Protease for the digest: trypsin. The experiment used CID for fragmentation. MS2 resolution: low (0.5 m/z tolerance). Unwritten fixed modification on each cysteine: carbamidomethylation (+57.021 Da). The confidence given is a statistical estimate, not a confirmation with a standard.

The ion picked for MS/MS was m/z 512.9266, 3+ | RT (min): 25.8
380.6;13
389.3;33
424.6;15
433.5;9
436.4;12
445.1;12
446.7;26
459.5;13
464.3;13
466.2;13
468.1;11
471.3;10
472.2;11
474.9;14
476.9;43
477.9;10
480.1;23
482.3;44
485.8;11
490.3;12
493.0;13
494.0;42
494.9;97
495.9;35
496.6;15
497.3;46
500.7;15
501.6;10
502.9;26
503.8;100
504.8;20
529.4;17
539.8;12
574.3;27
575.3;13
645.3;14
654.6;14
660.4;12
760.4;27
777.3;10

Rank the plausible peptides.
TAHAVPAEDADIQAK [99%]

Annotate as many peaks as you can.
482.3,b10++
389.3,b8++
760.4,y7
574.3,y5
446.7,b9++
480.1,b5
529.4,y10++
645.3,y6
575.3,y5 13C
660.4,b13++
539.8,b11++
445.1,y8++
777.3,b8

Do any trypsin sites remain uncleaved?
The peptide contains none.

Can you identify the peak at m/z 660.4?
mz=660.4; ion=b13++; description=the first 13 residues (TAHAVPAEDADIQ), charge 2+